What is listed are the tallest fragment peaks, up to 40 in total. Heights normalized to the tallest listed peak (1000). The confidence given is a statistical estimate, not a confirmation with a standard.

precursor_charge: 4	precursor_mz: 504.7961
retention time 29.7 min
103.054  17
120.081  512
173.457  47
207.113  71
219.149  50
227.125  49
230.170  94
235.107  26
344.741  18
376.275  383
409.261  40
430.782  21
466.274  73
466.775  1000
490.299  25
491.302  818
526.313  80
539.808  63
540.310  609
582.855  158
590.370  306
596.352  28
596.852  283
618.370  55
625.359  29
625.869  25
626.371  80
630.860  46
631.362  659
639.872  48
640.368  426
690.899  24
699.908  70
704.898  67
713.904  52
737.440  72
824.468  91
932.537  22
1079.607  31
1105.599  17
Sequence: (tmt)-TK(tmt)EDFISFVDK(tmt)
Reliability: very high
PTMs: a TMT 6/10/11-plex tag on the N-terminus, a TMT 6/10/11-plex tag on K2 and a TMT 6/10/11-plex tag on K11 | Calculated monoisotopic mass: 2015.1548 Da | Precursor mass error: +0.3 ppm | Backbone bonds with an ion: 9 of 10
Ion assignments:
ion	m/z
immonium F	120.08
SF-CO internal	207.11
cleaved tag	230.17
SF internal	235.11
b2++	344.74
y1+	376.28
b3++	409.26
b4++	466.78
y2+	491.30
b5++	540.31
y3+	590.37
b6++	596.85
b7-H2O++	631.36
b7++	640.37
b8-H2O++	704.90
b8++	713.90
y4+	737.44
y5+	824.47
b4+	932.54
b5+	1079.61

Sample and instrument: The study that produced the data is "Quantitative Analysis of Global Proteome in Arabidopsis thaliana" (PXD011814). Origin (species): Arabidopsis thaliana. The sample: material: seedling. Proteins were subjected to digestion with trypsin. Precursors were fragmented using HCD; instrument: Q Exactive.